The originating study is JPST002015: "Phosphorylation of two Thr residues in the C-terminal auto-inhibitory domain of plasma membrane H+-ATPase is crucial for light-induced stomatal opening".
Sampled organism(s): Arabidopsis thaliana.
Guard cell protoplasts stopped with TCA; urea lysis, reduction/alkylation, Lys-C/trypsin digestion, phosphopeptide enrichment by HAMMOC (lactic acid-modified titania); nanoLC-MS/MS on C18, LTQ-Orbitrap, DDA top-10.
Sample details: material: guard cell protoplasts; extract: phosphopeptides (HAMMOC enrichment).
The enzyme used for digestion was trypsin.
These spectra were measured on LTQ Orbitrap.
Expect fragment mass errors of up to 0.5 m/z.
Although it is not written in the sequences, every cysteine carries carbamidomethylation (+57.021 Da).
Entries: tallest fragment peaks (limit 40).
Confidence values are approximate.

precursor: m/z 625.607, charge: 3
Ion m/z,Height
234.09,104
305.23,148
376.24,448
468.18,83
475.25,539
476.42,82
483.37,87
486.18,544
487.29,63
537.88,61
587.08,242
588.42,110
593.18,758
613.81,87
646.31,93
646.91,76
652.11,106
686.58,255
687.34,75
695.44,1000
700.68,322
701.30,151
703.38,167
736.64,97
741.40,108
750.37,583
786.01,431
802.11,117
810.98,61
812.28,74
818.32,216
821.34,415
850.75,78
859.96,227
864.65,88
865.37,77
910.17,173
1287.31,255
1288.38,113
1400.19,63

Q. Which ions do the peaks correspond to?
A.
ion	m/z
y12 2+	695.44
precursor-H3PO4 3+	593.18
b13 2+	750.37
b5	486.18
y5	475.25
y4	376.24
b14 2+	786.01
b15 2+	821.34
b12 2+	700.68
b11	1287.31
b10 2+	587.08
y15 2+	859.96
y8	818.32
b8	910.17
y7	703.38
y3	305.23
y14 2+	802.11
b11 13C	1288.38
y6	588.42
b13-H2O 2+	741.40
b12-H3PO4 2+	652.11
y2	234.09
b14-H3PO4 2+ or y13-NH3 2+	736.64
y12-H3PO4 2+	646.31
b16 2+	864.65
y9 2+	483.37
b5-H2O	468.18
y5 13C	476.42
y15-H2O 2+	850.75
b5 13C	487.29
b10-H3PO4 2+	537.88
y15-H3PO4 2+	810.98

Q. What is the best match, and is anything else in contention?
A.
- GVDDVS(ph)QEFDDLVAASK (prob. 0.99)

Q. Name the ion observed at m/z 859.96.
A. Identity of m/z 859.96: y15 2+ - the last 15 residues (DDVSQEFDDLVAASK), charge 2+.

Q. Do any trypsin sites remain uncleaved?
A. None were missed.

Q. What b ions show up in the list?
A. b5, b8, b10, b11, b12, b13, b14, b15 and b16.